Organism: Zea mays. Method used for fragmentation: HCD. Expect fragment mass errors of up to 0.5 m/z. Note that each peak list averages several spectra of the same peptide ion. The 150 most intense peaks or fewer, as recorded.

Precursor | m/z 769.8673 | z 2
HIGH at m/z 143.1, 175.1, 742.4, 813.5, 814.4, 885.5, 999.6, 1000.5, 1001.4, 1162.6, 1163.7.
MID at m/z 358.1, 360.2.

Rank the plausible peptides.
AASFYDAAFGYTVR (near certain, 99%)

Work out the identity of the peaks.
999.6,y9
1162.6,y10
813.5,y7
1000.5,y9 13C
742.4,y6
1163.7,y10 13C
143.1,b2
175.1,y1
814.4,y7 13C
358.1,y3-NH3
360.2,b4-NH3